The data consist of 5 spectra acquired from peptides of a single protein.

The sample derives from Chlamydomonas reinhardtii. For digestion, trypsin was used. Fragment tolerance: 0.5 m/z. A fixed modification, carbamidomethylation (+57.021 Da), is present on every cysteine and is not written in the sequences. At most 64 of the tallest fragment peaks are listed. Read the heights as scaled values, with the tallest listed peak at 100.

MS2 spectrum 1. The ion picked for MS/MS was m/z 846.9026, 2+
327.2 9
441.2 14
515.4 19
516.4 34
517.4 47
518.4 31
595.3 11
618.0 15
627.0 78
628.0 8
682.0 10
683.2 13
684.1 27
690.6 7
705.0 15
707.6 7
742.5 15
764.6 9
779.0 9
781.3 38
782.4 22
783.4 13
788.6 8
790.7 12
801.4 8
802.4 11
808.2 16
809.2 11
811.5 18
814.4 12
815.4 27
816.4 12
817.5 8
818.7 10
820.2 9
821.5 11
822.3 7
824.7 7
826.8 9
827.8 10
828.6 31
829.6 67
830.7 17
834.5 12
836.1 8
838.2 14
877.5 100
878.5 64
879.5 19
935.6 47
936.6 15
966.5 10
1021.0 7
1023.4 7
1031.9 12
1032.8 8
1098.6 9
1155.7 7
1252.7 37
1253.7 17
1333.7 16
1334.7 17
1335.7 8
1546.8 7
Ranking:
1) (pyro)-QGSANPGYGGGGPVNLHK	99%
Annotation: 327.2 = b4, 441.2 = b5, 595.3 = b7, 627.0 = y13++, 684.1 = y14++, 690.6 = y6-NH3, 707.6 = y6, 764.6 = y7, 815.4 = b9, 816.4 = b9 iso1, 821.5 = y8, 838.2 = p-H2O++, 878.5 = y9, 879.5 = y9 iso1, 935.6 = y10, 936.6 = y10 iso1, 1098.6 = y11, 1155.7 = y12, 1252.7 = y13, 1253.7 = y13 iso1, 1546.8 = b17

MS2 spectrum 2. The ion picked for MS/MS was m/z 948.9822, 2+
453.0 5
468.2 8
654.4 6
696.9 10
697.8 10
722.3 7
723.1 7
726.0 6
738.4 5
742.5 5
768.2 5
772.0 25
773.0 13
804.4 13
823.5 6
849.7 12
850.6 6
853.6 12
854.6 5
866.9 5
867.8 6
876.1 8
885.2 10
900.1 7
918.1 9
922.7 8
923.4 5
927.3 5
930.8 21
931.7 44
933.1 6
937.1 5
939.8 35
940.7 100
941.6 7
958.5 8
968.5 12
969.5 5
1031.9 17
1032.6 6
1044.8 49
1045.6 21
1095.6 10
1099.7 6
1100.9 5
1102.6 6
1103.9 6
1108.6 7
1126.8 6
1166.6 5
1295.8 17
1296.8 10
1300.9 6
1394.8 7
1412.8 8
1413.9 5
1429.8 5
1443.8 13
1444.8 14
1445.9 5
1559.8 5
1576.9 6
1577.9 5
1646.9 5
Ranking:
1) QASSEVSLRPTSSVFSSK	99%
Annotation: 468.2 = y4, 654.4 = y6, 849.7 = y16++, 885.2 = y17++, 958.5 = b9, 1095.6 = y10, 1295.8 = y12, 1296.8 = y12 iso1, 1394.8 = y13, 1412.8 = b14-NH3, 1413.9 = b14-NH3 iso1, 1429.8 = b14, 1559.8 = b15-NH3, 1576.9 = b15, 1577.9 = b15 iso1, 1646.9 = b16-NH3

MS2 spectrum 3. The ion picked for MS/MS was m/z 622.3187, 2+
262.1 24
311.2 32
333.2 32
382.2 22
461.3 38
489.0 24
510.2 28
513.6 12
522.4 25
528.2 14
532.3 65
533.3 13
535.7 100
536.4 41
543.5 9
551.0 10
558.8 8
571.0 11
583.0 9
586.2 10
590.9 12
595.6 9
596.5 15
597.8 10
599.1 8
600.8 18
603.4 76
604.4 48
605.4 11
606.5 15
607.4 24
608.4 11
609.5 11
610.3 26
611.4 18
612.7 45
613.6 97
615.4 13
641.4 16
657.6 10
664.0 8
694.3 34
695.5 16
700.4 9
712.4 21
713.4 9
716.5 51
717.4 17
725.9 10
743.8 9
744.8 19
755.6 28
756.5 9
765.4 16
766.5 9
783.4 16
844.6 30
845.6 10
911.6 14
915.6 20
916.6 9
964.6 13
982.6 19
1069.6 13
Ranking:
1) EAQAQLAAQASR	99%
Annotation: 262.1 = y2, 311.2 = b3-H2O, 333.2 = y3, 382.2 = b4-H2O, 461.3 = y4, 510.2 = b5-H2O, 522.4 = y10++, 528.2 = b5, 532.3 = y5, 533.3 = y5 iso1, 603.4 = y6, 613.6 = p-H2O++, 641.4 = b6, 712.4 = b7, 713.4 = b7 iso1, 716.5 = y7, 717.4 = y7 iso1, 765.4 = b8-H2O, 766.5 = b8-H2O iso1, 783.4 = b8, 844.6 = y8, 845.6 = y8 iso1, 911.6 = b9, 915.6 = y9, 916.6 = y9 iso1, 964.6 = b10-H2O, 982.6 = b10, 1069.6 = b11

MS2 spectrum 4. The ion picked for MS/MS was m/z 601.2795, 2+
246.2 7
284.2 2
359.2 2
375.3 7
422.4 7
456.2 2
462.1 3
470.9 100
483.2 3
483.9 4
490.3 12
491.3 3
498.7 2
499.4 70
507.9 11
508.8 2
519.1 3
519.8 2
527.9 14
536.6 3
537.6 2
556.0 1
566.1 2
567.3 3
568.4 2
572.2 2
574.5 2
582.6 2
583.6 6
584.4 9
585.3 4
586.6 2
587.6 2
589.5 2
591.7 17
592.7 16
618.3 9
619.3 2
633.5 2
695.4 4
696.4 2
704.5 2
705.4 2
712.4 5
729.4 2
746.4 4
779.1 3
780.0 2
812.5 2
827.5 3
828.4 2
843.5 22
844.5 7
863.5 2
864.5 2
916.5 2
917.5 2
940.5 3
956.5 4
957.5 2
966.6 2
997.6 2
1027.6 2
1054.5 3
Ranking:
1) FGGPPQQDEAR	99%
Annotation: 246.2 = y2, 375.3 = y3, 422.4 = y7++, 470.9 = y8++, 490.3 = y4, 491.3 = y4 iso1, 499.4 = y9++, 527.9 = y10++, 567.3 = b6-NH3, 584.4 = b6, 585.3 = b6 iso1, 618.3 = y5, 619.3 = y5 iso1, 695.4 = b7-NH3, 696.4 = b7-NH3 iso1, 712.4 = b7, 746.4 = y6, 827.5 = b8, 828.4 = b8 iso1, 843.5 = y7, 844.5 = y7 iso1, 940.5 = y8, 956.5 = b9, 957.5 = b9 iso1, 1027.6 = b10, 1054.5 = y10

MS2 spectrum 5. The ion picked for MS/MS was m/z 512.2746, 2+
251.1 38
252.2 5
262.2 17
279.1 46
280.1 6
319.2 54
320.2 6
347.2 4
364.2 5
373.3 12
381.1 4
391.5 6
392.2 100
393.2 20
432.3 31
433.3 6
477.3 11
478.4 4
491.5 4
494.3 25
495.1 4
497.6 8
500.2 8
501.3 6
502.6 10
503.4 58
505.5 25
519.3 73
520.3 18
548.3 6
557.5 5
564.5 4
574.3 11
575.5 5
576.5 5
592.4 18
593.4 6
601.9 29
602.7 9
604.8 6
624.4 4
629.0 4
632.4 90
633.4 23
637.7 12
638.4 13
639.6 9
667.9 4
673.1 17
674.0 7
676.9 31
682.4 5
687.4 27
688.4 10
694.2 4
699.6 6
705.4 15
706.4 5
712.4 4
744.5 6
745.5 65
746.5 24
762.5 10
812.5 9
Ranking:
1) DYLLSIGSR	99%
Annotation: 251.1 = a2, 262.2 = y2, 279.1 = b2, 319.2 = y3, 364.2 = a3, 373.3 = y7++, 392.2 = b3, 393.2 = b3 iso1, 432.3 = y4, 433.3 = y4 iso1, 477.3 = a4, 503.4 = p-H2O++, 519.3 = y5, 520.3 = y5 iso1, 574.3 = b5-H2O, 592.4 = b5, 593.4 = b5 iso1, 632.4 = y6, 633.4 = y6 iso1, 687.4 = b6-H2O, 688.4 = b6-H2O iso1, 705.4 = b6, 706.4 = b6 iso1, 744.5 = b7-H2O, 745.5 = y7, 746.5 = y7 iso1, 762.5 = b7

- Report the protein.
  MI domain-containing protein (CHLRE_17g696250v5, A0A2K3CNL9).